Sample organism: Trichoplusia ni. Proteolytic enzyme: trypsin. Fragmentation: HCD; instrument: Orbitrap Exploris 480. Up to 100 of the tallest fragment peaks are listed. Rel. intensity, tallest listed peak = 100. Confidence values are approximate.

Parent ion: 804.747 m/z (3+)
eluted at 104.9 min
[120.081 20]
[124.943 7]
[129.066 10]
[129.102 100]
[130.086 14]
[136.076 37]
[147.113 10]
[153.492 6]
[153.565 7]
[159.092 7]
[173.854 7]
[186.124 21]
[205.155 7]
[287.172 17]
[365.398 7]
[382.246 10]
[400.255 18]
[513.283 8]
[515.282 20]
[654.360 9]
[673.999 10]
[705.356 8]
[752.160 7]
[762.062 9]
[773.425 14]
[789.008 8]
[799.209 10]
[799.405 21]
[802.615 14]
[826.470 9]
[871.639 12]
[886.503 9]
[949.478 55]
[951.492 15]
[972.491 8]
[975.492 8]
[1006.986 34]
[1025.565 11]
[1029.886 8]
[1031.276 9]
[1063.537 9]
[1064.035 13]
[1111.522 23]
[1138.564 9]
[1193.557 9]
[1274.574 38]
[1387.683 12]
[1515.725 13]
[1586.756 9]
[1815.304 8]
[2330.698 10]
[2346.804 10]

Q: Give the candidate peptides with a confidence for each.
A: TGKIDPTLAQLYC[Carbamidomethyl]FVERSADK
Posterior probability: 0.99

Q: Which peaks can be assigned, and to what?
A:
mz,ion
120.081,immonium F
129.102,y1-H2O
130.086,y1-NH3
136.076,immonium Y
147.113,y1
186.124,int GK
287.172,b3
382.246,b4-H2O
400.255,b4
513.283,b10 2+
515.282,b5
705.356,y6
826.470,b8
949.478,y16 2+
951.492,y8
1006.986,y17 2+
1025.565,b10
1063.537,y18 2+
1064.035,y18 2+ isotope
1111.522,y9
1274.574,y10
1387.683,y11
1515.725,y12
1586.756,y13